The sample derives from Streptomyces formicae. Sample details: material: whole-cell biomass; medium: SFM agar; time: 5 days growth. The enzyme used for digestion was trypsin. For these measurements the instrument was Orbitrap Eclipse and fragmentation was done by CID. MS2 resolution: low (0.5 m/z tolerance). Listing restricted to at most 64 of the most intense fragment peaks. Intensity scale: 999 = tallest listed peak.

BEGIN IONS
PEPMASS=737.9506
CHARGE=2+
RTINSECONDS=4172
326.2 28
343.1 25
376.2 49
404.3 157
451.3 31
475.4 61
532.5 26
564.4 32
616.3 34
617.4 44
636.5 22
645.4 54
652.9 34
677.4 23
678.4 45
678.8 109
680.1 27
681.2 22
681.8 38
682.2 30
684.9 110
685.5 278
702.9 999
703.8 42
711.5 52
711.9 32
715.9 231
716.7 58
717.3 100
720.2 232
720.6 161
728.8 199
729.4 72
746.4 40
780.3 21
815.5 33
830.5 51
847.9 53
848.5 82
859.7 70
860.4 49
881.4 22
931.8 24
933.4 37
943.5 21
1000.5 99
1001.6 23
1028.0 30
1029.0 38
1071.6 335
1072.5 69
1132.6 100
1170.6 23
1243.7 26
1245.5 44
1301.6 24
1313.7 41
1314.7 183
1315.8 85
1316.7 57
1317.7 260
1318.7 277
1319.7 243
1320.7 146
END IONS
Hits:
- (+304.21)-VAGLTLTATPAR (0.99)
PTMs: a TMTpro tag on the N-terminus; Molecular formula: C59[13C]7H116N16[15N]2O19; Theoretical neutral mass: 1473.8840 Da; Mass error: +1.8 ppm; Explained intensity: 23%; Source protein: Outer membrane protein romA (KY5_7159, A0A291QKX1); Protein positions: 208-219; Taxon: Streptomyces formicae; Precursor neutral mass: 1473.887 Da; Residues the ladder does not order: T7-T9, P10-R12
Matched peaks: 326.2 (y3-NH3), 343.1 (y3), 376.2 (a1), 404.3 (b1), 475.4 (b2), 616.3 (y6), 617.4 (a4), 645.4 (b4), 728.8 (precursor-H2O 2+), 746.4 (b5), 830.5 (y8), 943.5 (y9), 1000.5 (y10), 1001.6 (y10 isotope), 1071.6 (y11), 1072.5 (y11 isotope), 1132.6 (b9)